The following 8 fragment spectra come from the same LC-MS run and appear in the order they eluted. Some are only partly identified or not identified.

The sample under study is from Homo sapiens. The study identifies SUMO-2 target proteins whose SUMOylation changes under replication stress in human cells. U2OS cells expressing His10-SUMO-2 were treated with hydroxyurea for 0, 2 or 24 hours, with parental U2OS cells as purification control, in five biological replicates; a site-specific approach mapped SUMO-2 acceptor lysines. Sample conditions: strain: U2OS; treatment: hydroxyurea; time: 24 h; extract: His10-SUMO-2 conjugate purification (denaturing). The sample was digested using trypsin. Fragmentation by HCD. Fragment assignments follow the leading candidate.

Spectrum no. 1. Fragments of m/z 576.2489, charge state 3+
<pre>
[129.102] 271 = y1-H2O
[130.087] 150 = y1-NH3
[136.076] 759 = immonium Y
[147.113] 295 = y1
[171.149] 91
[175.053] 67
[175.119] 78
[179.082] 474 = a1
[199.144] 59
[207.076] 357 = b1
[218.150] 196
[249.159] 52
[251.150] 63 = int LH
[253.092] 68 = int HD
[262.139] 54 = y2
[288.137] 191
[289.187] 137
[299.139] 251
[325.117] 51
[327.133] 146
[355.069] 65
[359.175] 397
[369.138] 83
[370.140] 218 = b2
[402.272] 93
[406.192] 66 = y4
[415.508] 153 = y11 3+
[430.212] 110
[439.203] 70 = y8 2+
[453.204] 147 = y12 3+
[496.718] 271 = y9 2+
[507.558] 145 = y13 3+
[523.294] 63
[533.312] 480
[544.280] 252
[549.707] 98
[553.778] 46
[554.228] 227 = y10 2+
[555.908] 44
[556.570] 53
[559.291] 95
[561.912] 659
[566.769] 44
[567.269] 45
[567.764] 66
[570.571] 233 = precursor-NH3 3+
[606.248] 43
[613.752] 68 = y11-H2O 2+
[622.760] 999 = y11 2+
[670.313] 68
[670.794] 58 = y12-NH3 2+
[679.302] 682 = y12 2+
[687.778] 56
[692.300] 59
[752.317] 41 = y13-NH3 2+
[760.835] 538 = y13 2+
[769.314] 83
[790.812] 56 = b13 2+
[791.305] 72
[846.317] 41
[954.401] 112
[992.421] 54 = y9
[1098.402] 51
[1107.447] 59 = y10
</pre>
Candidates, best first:
1) [+43.0058]-YYLHDDREGEGSDK (prob. 99%)
PTMs: carbamylation on the N-terminus
Monoisotopic mass: 1725.7231 Da
From protein: Thyroid hormone receptor-associated protein 3 (THRAP3, Q9Y2W1)
Protein positions: 880-893

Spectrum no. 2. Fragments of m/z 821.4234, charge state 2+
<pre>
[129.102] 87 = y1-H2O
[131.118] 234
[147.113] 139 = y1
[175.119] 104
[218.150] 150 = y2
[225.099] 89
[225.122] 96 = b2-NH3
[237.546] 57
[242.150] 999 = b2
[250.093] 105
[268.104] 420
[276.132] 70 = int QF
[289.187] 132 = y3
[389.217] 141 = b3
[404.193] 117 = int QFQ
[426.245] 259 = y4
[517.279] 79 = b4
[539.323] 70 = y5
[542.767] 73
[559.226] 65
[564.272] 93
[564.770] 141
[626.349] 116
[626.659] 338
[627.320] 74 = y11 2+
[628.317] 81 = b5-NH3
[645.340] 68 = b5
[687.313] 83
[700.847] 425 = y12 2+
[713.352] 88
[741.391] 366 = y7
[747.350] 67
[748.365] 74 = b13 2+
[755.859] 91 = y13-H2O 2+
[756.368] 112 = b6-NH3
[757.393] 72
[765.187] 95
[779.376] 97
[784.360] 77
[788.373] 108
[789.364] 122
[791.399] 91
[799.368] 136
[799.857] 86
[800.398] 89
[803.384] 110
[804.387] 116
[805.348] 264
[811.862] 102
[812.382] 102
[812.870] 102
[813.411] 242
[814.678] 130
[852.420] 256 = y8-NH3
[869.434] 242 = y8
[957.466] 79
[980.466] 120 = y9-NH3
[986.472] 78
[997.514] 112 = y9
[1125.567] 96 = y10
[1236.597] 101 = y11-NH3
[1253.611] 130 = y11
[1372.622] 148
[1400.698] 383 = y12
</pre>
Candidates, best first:
1) LQFQQQQN[+0.9840]SIHAAK (prob. 98%)
PTMs: deamidation on N8
Monoisotopic mass: 1640.8271 Da
From protein: Zinc finger CCCH domain-containing protein 14 (ZC3H14, Q6PJT7)
Protein positions: 232-245

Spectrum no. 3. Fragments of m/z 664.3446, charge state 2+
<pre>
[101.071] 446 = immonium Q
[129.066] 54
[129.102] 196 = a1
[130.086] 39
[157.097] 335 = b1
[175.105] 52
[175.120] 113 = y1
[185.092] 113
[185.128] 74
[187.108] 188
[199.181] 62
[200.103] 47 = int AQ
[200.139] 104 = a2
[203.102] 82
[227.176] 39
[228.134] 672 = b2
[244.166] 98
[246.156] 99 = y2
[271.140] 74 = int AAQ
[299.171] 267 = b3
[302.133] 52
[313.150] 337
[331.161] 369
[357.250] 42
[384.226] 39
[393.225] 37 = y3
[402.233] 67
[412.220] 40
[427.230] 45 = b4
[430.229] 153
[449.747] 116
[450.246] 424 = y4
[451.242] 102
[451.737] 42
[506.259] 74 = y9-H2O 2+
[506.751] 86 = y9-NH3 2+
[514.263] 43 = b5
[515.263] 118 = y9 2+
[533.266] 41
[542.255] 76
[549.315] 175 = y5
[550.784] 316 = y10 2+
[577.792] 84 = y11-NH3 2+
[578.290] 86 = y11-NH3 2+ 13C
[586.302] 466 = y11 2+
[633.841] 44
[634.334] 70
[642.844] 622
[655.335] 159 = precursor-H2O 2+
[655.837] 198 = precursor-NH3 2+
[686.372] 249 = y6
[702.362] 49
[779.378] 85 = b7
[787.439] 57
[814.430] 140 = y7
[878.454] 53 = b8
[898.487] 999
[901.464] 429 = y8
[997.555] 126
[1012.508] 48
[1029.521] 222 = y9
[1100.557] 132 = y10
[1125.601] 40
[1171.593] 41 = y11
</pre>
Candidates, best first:
1) [+43.0058]-LAAQSQHVGFAR (prob. 99%)
PTMs: carbamylation on the N-terminus
Monoisotopic mass: 1326.6793 Da
From protein: Zinc finger MYM-type protein 4 (ZMYM4, Q5VZL5)
Protein positions: 669-680

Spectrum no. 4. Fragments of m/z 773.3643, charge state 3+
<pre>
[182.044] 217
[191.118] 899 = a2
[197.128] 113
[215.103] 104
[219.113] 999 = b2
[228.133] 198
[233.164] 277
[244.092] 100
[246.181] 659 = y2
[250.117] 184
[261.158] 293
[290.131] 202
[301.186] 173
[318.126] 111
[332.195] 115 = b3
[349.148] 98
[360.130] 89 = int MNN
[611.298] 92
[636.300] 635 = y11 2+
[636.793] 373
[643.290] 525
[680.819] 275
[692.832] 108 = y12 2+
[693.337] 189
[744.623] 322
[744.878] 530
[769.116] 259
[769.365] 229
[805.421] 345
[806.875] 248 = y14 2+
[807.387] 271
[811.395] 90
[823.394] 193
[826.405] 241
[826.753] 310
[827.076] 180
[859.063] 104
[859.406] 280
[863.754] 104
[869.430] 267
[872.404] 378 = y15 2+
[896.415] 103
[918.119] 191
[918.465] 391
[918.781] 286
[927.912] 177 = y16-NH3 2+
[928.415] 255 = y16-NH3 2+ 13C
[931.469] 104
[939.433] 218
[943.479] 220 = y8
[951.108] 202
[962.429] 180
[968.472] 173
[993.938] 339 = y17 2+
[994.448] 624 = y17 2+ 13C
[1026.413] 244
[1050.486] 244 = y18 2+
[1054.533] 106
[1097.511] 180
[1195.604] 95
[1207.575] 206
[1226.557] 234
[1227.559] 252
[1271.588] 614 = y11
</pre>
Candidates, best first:
1) AFLDQMNNLPC[+57.0215]AM[+15.9949]HQIGDVK (prob. 90%)
PTMs: carbamidomethylation on C11 and oxidation on M13
Monoisotopic mass: 2317.0653 Da
From protein: Lysine-specific demethylase 5C (KDM5C, P41229)
Protein positions: 855-874

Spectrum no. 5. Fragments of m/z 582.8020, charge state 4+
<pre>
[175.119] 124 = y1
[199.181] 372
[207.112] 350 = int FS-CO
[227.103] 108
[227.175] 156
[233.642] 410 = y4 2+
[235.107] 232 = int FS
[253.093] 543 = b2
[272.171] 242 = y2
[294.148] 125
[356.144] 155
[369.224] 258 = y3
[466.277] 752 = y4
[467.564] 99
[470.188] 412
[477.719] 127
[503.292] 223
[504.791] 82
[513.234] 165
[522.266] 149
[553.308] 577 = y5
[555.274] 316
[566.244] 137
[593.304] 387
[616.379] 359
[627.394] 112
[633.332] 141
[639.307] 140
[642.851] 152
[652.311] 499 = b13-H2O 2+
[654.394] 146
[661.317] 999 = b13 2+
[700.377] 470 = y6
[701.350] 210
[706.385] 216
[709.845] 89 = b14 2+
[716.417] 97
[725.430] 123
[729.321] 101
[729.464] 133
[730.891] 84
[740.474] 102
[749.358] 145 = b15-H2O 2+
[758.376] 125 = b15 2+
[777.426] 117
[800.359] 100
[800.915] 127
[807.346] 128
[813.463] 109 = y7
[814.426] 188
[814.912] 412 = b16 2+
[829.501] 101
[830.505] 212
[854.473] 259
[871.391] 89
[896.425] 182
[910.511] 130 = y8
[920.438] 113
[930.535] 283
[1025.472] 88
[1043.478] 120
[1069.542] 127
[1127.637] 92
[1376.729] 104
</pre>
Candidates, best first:
1) DHPGFGEGRLPGTPPLFSPPPR (prob. 90%)
PTMs: none
Monoisotopic mass: 2327.1811 Da
From protein: B-cell lymphoma/leukemia 11B (BCL11B, Q9C0K0)
Protein positions: 301-322

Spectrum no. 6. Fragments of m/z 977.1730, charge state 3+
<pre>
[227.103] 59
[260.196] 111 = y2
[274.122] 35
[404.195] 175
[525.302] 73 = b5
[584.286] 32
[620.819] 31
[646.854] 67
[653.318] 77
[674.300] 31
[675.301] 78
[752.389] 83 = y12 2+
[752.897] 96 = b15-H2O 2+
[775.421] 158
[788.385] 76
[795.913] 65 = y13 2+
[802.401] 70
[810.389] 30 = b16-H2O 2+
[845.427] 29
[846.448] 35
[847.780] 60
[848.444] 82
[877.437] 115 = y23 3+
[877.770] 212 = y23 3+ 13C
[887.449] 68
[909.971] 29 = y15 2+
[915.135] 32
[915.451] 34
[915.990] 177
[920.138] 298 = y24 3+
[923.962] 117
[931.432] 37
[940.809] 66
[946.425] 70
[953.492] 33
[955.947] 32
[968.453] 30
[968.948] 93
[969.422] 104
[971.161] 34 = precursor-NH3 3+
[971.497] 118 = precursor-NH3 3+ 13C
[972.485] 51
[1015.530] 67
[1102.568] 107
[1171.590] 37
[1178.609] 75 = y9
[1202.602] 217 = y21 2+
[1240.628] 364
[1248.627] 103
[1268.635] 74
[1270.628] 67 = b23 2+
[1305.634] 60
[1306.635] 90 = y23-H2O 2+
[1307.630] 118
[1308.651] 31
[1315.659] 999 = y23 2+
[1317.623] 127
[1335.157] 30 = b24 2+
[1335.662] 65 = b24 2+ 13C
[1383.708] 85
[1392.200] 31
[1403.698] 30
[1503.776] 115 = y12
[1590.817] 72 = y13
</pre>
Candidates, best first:
1) AVKPEPTNSSVEVSPDIYQQVRDELK with an M+1 precursor (prob. 90%)
PTMs: none
Monoisotopic mass: 2927.4876 Da
From protein: DNA-binding protein SATB2 (SATB2, Q9UPW6)
Protein positions: 348-373

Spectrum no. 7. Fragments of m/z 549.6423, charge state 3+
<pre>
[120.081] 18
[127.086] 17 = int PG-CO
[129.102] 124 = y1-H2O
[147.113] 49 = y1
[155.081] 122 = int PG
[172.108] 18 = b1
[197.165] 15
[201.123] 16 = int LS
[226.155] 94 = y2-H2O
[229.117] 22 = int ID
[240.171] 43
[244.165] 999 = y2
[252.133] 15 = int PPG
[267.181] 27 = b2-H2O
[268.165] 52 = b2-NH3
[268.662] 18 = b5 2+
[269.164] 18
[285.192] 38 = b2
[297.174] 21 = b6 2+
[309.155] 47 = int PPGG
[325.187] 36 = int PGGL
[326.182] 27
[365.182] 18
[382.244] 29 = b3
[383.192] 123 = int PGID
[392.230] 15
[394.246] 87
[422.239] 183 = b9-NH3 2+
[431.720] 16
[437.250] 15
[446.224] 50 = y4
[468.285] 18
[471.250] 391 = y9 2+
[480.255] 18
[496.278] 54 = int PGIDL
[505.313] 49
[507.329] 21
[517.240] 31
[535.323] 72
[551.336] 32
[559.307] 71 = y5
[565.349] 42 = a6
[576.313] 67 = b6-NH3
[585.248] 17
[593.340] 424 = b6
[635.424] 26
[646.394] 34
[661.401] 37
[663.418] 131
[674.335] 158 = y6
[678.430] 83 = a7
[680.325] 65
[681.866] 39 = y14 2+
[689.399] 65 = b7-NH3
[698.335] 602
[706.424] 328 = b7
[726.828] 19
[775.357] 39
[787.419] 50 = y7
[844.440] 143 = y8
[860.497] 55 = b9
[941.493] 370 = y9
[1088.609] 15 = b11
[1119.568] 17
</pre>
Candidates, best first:
1) [+43.0058]-KLPPGGLPGIDLSDPK (prob. 50%)
2) [+43.0058]-KLPPGGIPGIDLSDPK (prob. 50%)
Leucine and isoleucine cannot be told apart here.

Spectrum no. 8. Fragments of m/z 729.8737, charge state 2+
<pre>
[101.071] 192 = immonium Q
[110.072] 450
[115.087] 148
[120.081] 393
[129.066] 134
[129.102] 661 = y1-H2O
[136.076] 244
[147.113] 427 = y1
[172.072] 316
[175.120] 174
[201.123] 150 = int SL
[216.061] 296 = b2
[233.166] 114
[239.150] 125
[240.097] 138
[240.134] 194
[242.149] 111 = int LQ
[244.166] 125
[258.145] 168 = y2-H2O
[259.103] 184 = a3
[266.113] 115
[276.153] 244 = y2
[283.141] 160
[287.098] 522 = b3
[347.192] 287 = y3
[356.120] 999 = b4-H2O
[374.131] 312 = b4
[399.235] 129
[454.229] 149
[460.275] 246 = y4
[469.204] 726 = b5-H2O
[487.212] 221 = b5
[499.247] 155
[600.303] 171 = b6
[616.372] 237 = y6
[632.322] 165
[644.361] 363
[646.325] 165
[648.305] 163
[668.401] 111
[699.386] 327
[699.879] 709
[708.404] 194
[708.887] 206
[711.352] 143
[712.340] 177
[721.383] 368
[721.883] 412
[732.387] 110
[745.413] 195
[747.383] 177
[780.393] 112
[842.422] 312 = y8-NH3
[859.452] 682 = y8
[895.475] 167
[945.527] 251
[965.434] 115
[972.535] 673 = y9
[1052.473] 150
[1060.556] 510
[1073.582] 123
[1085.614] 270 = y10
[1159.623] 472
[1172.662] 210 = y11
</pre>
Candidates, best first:
1) [+43.0058]-GDASLLQDGVLAEK (prob. 99%)
PTMs: carbamylation on the N-terminus
Monoisotopic mass: 1457.7362 Da
From protein: PHD finger protein 12 (PHF12, Q96QT6)
Protein positions: 974-987